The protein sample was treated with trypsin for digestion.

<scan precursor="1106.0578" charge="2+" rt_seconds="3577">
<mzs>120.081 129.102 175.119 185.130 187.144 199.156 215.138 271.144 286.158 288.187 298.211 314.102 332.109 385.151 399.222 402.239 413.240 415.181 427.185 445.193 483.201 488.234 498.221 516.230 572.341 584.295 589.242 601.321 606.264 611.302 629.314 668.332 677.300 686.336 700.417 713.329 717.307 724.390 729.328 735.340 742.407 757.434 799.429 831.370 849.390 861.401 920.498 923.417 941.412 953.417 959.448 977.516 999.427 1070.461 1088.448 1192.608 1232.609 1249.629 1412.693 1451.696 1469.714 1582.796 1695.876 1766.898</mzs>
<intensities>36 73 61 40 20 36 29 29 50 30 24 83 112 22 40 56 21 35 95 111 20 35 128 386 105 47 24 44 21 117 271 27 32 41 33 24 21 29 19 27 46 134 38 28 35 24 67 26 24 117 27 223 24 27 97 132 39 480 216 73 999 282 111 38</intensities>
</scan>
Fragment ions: 175.119 -> y1; 700.417 -> y6; 757.434 -> y7; 920.498 -> y8; 977.516 -> y9; 1192.608 -> y11; 1249.629 -> y12; 1412.693 -> y13; 1469.714 -> y14; 1582.796 -> y15; 1695.876 -> y16; 332.109 -> b3; 445.193 -> b4; 516.230 -> b5; 629.314 -> b6; 1232.609 -> y12-NH3; 1451.696 -> y14-H2O; 314.102 -> b3-H2O; 427.185 -> b4-H2O; 498.221 -> b5-H2O; 611.302 -> b6-H2O; 724.390 -> b7-H2O; 488.234 -> a5; 601.321 -> a6; 185.130 -> int. LA; 187.144 -> int. TL-CO; 215.138 -> int. TL; 298.211 -> int. LAL
Peptide call: DDTLALIGYGSQGYGQGLNLR [99%]
PTMs: none
Formula: C96H151N27O33
Monoisotopic mass: 2210.0968 Da
Share of listed intensity explained: 76%
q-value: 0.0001
Residues the ladder does not order: D1-T3, S11-Q12, Q16-L20